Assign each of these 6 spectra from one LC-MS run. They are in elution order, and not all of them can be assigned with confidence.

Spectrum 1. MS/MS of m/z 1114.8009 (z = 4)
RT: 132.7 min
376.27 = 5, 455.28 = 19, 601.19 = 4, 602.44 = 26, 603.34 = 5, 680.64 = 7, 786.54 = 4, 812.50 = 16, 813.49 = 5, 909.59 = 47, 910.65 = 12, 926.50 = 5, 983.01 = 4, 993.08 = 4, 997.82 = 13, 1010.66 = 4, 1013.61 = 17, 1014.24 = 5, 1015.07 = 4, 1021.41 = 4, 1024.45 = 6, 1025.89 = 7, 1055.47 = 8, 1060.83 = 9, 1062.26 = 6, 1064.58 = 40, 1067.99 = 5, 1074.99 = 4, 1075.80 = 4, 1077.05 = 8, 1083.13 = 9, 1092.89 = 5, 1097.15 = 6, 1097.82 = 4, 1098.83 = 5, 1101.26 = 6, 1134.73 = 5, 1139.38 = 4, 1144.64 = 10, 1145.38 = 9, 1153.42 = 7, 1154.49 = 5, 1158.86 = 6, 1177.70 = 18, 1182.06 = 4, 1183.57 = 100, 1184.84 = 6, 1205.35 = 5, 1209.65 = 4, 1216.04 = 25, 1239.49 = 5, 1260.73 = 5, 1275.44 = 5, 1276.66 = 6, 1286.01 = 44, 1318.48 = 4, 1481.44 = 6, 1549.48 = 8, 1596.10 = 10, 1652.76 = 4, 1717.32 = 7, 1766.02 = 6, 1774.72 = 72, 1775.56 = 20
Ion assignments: 376.27 is y1 +K[+229.1629], 602.44 is y3 +PE, 812.50 is y5 +PI, 909.59 is y6 +P, 455.28 is y6^2, 1024.45 is y7 +D, 1260.73 is y20^2, 1549.48 is y25^2, 680.64 is b9^2, 786.54 is b11^2 +PD, 997.82 is b23^3, 1596.10 is b25^2 +AE, 1064.58 is b25^3, 1774.72 is b28^2 +IED, 1183.57 is b28^3, 1216.04 is b29^3 +P, 1286.01 is b31^3 +PI, 603.34 is y3 13C, 813.49 is y5 13C, 910.65 is y6 13C
Proposed sequence: [+229.1629]-QVLVHWGFYPDSYDTWVHSNDVDAEIEDPPIPEK[+229.1629] [very strong, 98%]
Calculated mass: 4455.1741 Da

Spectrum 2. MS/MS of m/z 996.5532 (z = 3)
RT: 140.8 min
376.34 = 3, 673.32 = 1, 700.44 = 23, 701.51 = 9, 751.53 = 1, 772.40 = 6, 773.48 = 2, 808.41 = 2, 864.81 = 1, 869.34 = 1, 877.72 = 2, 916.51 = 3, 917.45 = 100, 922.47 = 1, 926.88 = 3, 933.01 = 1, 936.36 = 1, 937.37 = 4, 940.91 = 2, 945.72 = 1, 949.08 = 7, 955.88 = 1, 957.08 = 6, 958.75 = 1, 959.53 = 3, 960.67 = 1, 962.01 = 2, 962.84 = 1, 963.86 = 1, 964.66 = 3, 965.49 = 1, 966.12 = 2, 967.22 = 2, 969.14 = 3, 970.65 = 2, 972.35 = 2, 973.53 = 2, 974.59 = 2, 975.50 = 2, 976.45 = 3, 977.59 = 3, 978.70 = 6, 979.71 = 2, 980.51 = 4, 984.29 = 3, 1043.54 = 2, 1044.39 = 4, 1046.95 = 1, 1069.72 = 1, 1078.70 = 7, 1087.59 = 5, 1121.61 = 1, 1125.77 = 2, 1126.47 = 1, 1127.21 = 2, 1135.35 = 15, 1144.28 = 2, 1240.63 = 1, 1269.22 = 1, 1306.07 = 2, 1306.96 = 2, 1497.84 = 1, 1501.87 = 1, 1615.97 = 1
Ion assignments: 376.34 is y1 +K[+229.1629], 700.44 is y4 +PQV, 772.40 is b6, 808.41 is b13^2, 1135.35 is b19-NH3^2, 701.51 is y4 13C, 773.48 is b6 13C
Proposed sequence: [+229.1629]-VTGADVPMPYAK[+42.0106]ILEDNSIPQVK[+229.1629] via the M+2 peak [moderate, 75%]

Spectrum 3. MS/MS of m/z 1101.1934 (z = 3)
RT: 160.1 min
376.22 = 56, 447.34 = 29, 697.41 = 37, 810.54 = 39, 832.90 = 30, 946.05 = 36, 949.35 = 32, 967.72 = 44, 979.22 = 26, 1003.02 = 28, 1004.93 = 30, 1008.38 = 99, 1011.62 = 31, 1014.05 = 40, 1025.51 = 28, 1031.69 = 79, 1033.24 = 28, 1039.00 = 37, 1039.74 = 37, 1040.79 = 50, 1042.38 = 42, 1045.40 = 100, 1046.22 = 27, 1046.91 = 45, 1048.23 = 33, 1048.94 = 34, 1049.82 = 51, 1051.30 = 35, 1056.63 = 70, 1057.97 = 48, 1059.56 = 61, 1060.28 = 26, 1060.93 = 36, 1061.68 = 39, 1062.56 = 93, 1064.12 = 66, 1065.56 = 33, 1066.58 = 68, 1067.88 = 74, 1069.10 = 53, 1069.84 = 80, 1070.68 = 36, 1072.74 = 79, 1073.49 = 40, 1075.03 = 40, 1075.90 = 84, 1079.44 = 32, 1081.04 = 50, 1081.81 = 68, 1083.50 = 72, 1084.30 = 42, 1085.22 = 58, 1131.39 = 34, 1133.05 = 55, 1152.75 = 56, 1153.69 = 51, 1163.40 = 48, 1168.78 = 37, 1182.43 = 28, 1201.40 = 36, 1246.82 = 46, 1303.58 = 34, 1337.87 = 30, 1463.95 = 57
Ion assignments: 376.22 is y1 +K[+229.1629], 447.34 is y2 +A, 697.41 is y4 +SY, 810.54 is y5 +L, 1069.84 is y16^2, 949.35 is b6, 1062.56 is b7 +I, 1163.40 is b8 +T, 1067.88 is b16^2, 1182.43 is b18^2 +EV, 1246.82 is b19^2 +E, 1463.95 is b23^2, 1337.87 is b21-H2O^2
Proposed sequence: [+229.1629]-FDENDVITC[+57.0215]FAN[+0.9840]FESDEVELSYAK[+229.1629] [very weak, 35%]; or [+229.1629]-FDENDVITC[+57.0215]FANFESDEVELSYAK[+229.1629] via the M+1 peak [very weak, 25%]

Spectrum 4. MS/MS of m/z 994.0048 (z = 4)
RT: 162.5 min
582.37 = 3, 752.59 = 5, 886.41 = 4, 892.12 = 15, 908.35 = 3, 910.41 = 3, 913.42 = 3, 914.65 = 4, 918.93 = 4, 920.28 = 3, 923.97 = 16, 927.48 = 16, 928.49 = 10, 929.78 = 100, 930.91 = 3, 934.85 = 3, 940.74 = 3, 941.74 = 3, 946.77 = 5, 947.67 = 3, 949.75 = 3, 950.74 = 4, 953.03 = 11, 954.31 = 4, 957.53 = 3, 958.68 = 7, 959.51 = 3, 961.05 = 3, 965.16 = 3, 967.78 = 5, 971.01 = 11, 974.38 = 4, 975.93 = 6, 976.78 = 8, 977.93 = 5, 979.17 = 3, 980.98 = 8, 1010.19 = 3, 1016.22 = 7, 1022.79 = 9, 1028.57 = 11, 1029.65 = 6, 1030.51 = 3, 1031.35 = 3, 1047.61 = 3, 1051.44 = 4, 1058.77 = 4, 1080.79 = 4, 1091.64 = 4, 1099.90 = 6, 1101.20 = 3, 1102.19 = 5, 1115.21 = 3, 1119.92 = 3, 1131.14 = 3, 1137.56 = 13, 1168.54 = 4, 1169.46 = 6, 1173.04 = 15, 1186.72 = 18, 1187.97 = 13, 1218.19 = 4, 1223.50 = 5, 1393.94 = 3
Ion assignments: 582.37 is y4, 927.48 is y7 +PTF, 1028.57 is y8 +T, 1186.72 is y10 +SA, 965.16 is y18^2, 1022.79 is b15^2, 1137.56 is b18^2 +GTA, 929.78 is b23^3, 1173.04 is y21^2 or b19^2, 928.49 is y7 13C, 1029.65 is y8 13C
Proposed sequence: [+229.1629]-YPQAVFLEVDVHQC[+57.0215]QGTAATNNISATPTFLFFR via the M+1 peak [moderate, 65%]; or [+229.1629]-YPQAVFLEVDVHQC[+57.0215]Q[+0.9840]GTAATNNISATPTFLFFR [very weak, 10%]; or [+229.1629]-YPQAVFLEVDVHQ[+0.9840]C[+57.0215]QGTAATNNISATPTFLFFR [very weak, 5%]
The extra dalton could be deamidation or an isotope peak.

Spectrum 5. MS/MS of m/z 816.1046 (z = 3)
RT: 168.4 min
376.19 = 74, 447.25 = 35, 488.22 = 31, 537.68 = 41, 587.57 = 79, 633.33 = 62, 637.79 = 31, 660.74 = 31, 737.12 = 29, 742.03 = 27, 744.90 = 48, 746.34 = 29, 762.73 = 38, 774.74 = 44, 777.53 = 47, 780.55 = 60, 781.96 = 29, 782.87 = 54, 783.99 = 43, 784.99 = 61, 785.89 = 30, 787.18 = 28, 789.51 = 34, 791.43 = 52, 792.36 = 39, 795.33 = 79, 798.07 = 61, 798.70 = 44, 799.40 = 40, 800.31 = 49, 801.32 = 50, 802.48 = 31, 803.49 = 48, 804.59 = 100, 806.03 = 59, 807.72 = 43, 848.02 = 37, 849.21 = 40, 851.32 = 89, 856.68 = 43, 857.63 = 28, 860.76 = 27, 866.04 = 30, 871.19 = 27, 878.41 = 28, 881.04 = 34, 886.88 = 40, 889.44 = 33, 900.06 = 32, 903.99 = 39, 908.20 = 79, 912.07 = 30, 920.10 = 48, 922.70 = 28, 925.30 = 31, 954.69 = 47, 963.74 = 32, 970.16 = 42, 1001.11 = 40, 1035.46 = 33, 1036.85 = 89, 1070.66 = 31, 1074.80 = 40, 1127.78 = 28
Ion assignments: 637.79 is y11^2, 791.43 is b5, 660.74 is b10^2, 851.32 is b14^2, 908.20 is b15^2 +L, 1001.11 is b16^2 +W, 1036.85 is b17^2 +A
Proposed sequence: [+229.1629]-MTNTNLAVVFGPNLLWAK[+42.0106]DA [strong, 85%]
Calculated mass: 2445.2929 Da

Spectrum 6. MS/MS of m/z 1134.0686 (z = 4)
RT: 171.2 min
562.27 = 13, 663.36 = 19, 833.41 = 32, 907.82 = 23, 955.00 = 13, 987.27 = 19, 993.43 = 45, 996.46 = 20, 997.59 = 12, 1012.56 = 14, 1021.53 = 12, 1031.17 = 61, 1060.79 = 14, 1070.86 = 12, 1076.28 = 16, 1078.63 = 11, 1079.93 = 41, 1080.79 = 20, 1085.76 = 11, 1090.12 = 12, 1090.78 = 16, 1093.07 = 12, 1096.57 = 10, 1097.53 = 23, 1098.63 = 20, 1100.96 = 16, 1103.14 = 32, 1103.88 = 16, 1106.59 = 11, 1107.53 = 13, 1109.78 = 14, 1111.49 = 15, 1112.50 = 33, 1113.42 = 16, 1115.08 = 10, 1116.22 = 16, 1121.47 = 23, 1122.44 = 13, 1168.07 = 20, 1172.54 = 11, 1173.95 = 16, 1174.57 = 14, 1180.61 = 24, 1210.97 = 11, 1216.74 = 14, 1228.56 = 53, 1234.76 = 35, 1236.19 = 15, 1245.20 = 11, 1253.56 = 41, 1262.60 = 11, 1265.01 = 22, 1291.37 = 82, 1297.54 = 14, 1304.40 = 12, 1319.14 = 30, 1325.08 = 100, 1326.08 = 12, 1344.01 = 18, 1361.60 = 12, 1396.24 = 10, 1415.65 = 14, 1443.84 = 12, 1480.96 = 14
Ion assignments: 562.27 is y5, 663.36 is y6 +T, 833.41 is y8 +GL, 996.46 is y9 +Y, 1097.53 is y10 +T, 1443.84 is y13 +FAQ, 1253.56 is y23^2, 1060.79 is y29^3, 1297.54 is y35^3, 1325.08 is b20^2, 1396.24 is b22^2 +AA, 1079.93 is b26^3, 997.59 is y9 13C, 1098.63 is y10 13C
Proposed sequence: [+229.1629]-RC[+57.0215]PHPLTFDVNNPLHLDYVMAAANLFAQTYGLTGSQDR via the M+1 peak [strong, 85%]
Calculated mass: 4531.2368 Da

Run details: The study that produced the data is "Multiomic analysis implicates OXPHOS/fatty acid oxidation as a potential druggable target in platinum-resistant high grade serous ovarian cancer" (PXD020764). The sample originates from Homo sapiens. Paired high grade serous ovarian cancer cell lines taken from three patients before and after acquiring platinum resistance were treated with carboplatin (8 and 24 hours) or vehicle, in biological triplicate, and profiled by multiomics to find pathways linked to resistance. These runs are the acetylome of the cell lines, multiplexed as six TMT-10plex groups, each with a pooled bridge channel. Protease used: trypsin. Peptides were fragmented with CID and the spectra were recorded on Orbitrap Fusion. MS2 resolution: low (0.5 m/z tolerance).